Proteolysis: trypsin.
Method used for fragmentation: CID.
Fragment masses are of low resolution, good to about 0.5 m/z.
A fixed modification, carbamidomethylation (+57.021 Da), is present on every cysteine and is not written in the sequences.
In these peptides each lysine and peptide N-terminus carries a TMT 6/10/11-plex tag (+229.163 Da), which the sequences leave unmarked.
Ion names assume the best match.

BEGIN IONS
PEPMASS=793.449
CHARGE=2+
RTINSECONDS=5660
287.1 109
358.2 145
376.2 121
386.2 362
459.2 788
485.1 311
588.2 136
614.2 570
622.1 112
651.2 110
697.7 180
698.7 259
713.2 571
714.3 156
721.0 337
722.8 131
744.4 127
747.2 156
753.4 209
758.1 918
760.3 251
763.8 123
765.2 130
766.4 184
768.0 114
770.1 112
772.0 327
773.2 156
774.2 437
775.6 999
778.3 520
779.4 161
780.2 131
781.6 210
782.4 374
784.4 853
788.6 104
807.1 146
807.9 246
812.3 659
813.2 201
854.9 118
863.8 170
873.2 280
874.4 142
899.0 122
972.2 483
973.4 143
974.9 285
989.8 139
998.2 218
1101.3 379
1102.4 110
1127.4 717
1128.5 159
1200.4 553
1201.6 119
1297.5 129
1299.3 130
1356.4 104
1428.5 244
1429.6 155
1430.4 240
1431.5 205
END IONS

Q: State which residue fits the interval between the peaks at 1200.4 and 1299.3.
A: The difference is 98.9, which corresponds to valine (V), residue mass 99.1.

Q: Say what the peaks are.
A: 459.2 [y5], 588.2 [y6 +E], 774.2 [y7 +W], 873.2 [y8 +V], 972.2 [y9 +V], 1101.3 [y10 +E], 1200.4 [y11 +V], 1299.3 [y12 +V], 287.1 [b1 +G], 386.2 [b2 +V], 485.1 [b3 +V], 614.2 [b4 +E], 713.2 [b5 +V], 812.3 [b6 +V], 998.2 [b7 +W], 1127.4 [b8 +E], 1297.5 [b10 +GL], 358.2 [a2], 784.4 [precursor-H2O++], 714.3 [b5 isotope], 813.2 [b6 isotope], 874.4 [y8 isotope], 973.4 [y9 isotope], 1102.4 [y10 isotope], 1128.5 [b8 isotope], 1201.6 [y11 isotope]

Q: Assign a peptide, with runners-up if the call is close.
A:
#1 GVVEVVWEGLGGR 0.99

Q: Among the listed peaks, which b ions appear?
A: b1, b2, b3, b4, b5, b6, b7, b8 and b10.

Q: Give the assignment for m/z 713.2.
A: The peak at m/z 713.2 is assigned to b5, which represents the first 5 residues (GVVEV), charge 1+.

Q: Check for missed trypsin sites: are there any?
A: None.